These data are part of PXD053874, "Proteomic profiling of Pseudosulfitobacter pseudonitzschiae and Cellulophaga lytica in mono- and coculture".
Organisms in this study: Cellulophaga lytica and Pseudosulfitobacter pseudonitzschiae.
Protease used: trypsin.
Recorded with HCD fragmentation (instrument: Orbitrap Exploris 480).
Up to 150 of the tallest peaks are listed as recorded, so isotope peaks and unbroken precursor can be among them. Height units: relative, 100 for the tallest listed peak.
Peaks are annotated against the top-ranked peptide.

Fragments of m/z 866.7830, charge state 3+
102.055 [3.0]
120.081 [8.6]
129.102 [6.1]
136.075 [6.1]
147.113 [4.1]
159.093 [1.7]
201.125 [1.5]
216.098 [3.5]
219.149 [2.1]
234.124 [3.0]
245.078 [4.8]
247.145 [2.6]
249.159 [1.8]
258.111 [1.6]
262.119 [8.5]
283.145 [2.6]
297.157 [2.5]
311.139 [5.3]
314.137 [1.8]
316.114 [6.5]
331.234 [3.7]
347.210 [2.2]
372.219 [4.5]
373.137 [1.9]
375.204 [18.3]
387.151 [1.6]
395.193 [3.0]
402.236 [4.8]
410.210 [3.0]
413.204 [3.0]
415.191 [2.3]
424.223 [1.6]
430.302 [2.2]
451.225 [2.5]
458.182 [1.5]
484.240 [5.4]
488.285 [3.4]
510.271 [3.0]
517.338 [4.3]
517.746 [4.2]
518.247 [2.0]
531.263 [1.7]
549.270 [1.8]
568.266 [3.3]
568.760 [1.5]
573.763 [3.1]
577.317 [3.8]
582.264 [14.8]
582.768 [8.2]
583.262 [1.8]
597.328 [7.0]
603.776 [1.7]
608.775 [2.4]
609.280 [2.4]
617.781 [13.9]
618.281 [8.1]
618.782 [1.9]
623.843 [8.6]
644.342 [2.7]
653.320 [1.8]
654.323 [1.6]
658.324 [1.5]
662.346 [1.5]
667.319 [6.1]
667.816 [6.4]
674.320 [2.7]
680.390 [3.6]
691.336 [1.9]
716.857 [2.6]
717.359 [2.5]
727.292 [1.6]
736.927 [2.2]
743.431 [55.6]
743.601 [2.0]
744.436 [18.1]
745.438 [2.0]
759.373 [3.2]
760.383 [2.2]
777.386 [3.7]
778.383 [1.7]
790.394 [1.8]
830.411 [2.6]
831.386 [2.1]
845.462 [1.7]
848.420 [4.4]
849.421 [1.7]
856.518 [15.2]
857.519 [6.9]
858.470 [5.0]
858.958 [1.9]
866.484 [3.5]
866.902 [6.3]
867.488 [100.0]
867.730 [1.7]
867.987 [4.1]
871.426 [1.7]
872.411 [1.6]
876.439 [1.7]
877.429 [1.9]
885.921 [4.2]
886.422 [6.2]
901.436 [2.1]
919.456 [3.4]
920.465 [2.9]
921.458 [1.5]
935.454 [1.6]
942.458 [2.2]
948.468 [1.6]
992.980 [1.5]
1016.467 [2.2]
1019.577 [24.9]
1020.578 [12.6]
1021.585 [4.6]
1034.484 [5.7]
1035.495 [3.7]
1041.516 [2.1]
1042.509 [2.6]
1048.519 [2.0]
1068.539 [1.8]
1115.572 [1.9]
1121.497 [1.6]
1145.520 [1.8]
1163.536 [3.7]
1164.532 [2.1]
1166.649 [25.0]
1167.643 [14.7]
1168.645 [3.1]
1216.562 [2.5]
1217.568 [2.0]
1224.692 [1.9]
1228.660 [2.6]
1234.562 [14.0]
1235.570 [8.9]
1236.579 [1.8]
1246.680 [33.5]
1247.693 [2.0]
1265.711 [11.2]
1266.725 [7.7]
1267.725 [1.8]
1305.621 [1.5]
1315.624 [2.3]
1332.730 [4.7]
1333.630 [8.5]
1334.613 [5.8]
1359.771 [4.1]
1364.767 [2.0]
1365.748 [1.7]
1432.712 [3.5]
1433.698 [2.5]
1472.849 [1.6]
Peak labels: 147.113 [y1 +K], 331.234 [y3 +AI], 430.302 [y4 +V], 517.338 [y5 +S], 743.431 [y7 +PE], 372.219 [y7^2+], 856.518 [y8 +I], 1019.577 [y9 +Y], 1166.649 [y10 +F], 1265.711 [y11 +V], 1364.767 [y12 +V], 549.270 [b5], 662.346 [b6 +L], 777.386 [b7 +D], 848.420 [b8 +A], 919.456 [b9 +A], 1034.484 [b10 +D], 517.746 [b10^2+], 1163.536 [b11 +E], 582.264 [b11^2+], 1234.562 [b12 +A], 617.781 [b12^2+], 1333.630 [b13 +V], 667.319 [b13^2+], 1432.712 [b14 +V], 716.857 [b14^2+], 790.394 [b15^2+ +F], 1041.516 [b19^2+], 129.102 [y1-H2O], 531.263 [b5-H2O], 644.342 [b6-H2O], 759.373 [b7-H2O], 830.411 [b8-H2O], 831.386 [b8-NH3], 901.436 [b9-H2O], 451.225 [b9-H2O^2+], 1016.467 [b10-H2O], 1145.520 [b11-H2O], 573.763 [b11-NH3^2+], 1216.562 [b12-H2O], 608.775 [b12-H2O^2+], 1315.624 [b13-H2O], 658.324 [b13-H2O^2+], 102.055 [a1], 219.149 [int(VF-CO)], 245.078 [int(DE)], 247.145 [int(VF)], 258.111 [int(DAA)], 283.145 [int(FY-CO)], 311.139 [int(FY)], 314.137 [int(PES)], 316.114 [int(ADE)], 373.137 [int(DAAD)], 387.151 [int(AADE)], 410.210 [int(VFY)], 413.204 [int(PESV)], 424.223 [int(FYI)], 484.240 [int(PESVA)], 597.328 [int(PESVAI)], 120.081 [imm(F)], 136.075 [imm(Y)], 518.247 [b10^2+ isotope], 582.768 [b11^2+ isotope], 609.280 [b12-H2O^2+ isotope], 618.281 [b12^2+ isotope], 618.782 [b12^2+ 2nd isotope], 667.816 [b13^2+ isotope], 717.359 [b14^2+ isotope], 744.436 [y7 isotope], 745.438 [y7 2nd isotope], 760.383 [b7-H2O isotope], 778.383 [b7 isotope], 849.421 [b8 isotope], 857.519 [y8 isotope], 920.465 [b9 isotope], 1020.578 [y9 isotope], 1021.585 [y9 2nd isotope], 1035.495 [b10 isotope], 1164.532 [b11 isotope], 1167.643 [y10 isotope], 1168.645 [y10 2nd isotope], 1217.568 [b12-H2O isotope], 1235.570 [b12 isotope], 1236.579 [b12 2nd isotope], 1266.725 [y11 isotope], 1267.725 [y11 2nd isotope]
Leading candidate: EYKGALDAADEAVVFYIPESVAIK [99%]
Elemental formula: C120H184N26O38
Monoisotopic mass: 2597.3265 Da
Precursor mass error: +0.3 ppm
Share of listed intensity explained: 60%
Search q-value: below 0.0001
Organism: Cellulophaga lytica
Measured neutral mass: 2597.327 Da
Stretches of unproven order: E1-A5, P18-E19, A22-I23